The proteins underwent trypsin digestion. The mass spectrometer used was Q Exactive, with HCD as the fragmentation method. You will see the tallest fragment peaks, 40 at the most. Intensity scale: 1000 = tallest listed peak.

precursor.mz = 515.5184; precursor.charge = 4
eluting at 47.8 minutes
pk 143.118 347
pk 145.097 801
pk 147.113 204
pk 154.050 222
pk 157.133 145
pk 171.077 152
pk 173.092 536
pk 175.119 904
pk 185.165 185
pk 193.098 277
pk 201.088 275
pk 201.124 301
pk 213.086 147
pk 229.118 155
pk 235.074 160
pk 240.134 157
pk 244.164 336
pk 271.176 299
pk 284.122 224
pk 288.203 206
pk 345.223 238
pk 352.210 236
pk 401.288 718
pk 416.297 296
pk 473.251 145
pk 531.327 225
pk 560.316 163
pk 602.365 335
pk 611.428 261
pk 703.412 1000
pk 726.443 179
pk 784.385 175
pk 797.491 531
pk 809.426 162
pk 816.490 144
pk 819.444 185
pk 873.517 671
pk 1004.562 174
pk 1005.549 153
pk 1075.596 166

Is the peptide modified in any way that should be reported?
None.

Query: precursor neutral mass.
Subtract 1.00728 from the m/z and multiply the result by 4: 2058.044 Da.

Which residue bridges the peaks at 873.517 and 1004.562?
The spacing of 131.045 matches methionine (M), whose residue mass is 131.040.

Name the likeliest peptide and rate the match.
TAEKAPDAAEAMGITADRLK (99%)

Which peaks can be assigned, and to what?
a2 = 145.097, y1 = 147.113, b2 = 173.092, int AE = 201.088, int PD = 213.086, b3-H2O = 284.122, y6++ = 352.210, y3 = 416.297, y4 = 531.327, y5 = 602.365, y6 = 703.412, b8 = 784.385, y7 = 816.490, y8 = 873.517, y9 = 1004.562, y10 = 1075.596